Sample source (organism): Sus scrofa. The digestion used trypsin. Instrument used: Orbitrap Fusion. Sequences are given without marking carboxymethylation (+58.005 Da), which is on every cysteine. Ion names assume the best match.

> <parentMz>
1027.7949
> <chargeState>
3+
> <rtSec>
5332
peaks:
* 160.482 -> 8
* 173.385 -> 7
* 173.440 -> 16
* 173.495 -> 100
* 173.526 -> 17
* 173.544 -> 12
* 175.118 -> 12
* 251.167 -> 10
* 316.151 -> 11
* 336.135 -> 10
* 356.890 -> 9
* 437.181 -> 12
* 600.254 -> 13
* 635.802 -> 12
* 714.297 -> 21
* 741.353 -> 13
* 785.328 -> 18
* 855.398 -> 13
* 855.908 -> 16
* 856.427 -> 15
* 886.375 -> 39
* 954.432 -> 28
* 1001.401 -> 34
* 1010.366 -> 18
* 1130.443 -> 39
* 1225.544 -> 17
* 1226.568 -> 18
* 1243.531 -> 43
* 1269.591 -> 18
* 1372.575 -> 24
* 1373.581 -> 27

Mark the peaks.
{"y1": 175.118, "y2": 336.135, "y3": 437.181, "y4": 600.254, "y5": 714.297, "y6": 785.328, "y7": 886.375, "y8": 1001.401, "y9": 1130.443, "y10": 1243.531, "y11": 1372.575, "b8": 954.432, "b11": 1269.591, "b15++": 855.398, "int. SLD": 316.151, "y11 isotope": 1373.581}

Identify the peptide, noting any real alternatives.
LVCHENTVSLDVNNLELEDTANYTCR 0.99

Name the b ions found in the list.
b8, b11 and b15.

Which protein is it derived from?
Titin (A0A480SN35), residues 752 to 777; it is shared, with other genes numbering 1.

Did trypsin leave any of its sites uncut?
Zero.

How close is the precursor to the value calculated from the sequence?
Error -2.4 ppm vs. calculated m/z 1027.7974.